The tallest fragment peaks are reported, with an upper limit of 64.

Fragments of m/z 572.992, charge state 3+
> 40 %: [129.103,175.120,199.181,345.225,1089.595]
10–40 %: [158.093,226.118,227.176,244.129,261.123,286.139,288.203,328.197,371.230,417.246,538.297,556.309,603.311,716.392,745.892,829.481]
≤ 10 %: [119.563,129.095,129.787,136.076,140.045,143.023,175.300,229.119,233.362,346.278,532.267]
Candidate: ILASDKPYILADELR - very high
Calculated mass: 1715.9458 Da | Bond coverage: 9 of 14 | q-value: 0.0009 | Residues whose order the peaks leave open: A3-K6, P7-Y8
Fragment assignments: immonium Y 136.08; y1-NH3+ 158.09; y1+ 175.12; a2+ 199.18; b2+ 227.18; int(DK) 244.13; int(PY) 261.12; y2+ 288.20; y3+ 417.25; y4+ 532.27; y5+ 603.31; y6+ 716.39; y13++ 745.89; y7+ 829.48; y9+ 1089.60

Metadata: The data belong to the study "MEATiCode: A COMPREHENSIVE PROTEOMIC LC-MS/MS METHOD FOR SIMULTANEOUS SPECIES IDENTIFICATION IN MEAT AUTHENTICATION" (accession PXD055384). Recorded for this sample: extract: ammonium bicarbonate protein extract, tryptic digest. The peptides come from proteins digested with trypsin. MS2 spectra: HCD, acquired on Q Exactive.